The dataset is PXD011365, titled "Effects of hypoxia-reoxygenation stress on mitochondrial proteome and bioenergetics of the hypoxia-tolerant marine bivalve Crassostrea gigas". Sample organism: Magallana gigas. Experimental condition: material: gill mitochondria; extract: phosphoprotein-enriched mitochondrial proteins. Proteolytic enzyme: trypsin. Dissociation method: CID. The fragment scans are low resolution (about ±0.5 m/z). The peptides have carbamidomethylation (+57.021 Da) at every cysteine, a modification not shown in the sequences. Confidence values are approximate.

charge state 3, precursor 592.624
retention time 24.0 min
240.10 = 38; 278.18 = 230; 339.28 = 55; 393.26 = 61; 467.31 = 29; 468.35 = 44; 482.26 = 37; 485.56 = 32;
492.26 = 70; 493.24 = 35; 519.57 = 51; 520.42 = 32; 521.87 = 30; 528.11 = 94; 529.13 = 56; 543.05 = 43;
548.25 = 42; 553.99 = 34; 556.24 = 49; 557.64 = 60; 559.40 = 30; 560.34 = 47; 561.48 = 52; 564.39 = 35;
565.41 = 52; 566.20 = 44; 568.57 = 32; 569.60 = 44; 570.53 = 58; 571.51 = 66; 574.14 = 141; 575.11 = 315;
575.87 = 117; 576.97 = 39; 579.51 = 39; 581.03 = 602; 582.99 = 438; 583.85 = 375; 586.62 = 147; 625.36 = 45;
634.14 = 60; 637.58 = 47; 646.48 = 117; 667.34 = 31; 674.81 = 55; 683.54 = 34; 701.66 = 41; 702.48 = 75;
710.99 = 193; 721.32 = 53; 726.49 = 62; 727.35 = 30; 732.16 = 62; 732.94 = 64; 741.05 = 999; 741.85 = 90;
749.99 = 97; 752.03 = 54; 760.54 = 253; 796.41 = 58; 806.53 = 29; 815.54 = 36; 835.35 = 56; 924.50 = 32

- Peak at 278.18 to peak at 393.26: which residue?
  Gap 115.08: aspartate (D), residue mass 115.03.

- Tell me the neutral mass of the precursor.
  Multiplying (m/z − 1.00728) by 3 gives a neutral mass of 1774.850 Da.

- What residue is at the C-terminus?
  K = lysine.

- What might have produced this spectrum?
  QQVEKAEQNQTVDMK, almost certain, 99%

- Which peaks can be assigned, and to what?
  278.18 y2, 393.26 y3, 482.26 y8^2+, 492.26 y4, 528.11 b9^2+, 586.62 precursor-18^3+, 646.48 y11^2+, 710.99 y12^2+, 721.32 y6, 741.05 b13-18^2+, 749.99 b13^2+, 760.54 y13^2+, 835.35 y7

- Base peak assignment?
  At m/z 741.05: b13-18^2+, corresponding to the first 13 residues (QQVEKAEQNQTVD), charge 2+ after loss of water.

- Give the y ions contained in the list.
  y2, y3, y4, y6, y7, y8, y11, y12 and y13.

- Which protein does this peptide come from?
  Serine/threonine-protein kinase 10 (CGI_10009786, K1PC81), residues 877 to 891; number of other genes with the same peptide: 7.

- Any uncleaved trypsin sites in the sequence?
  Cleavage was missed after K5, for a total of 1.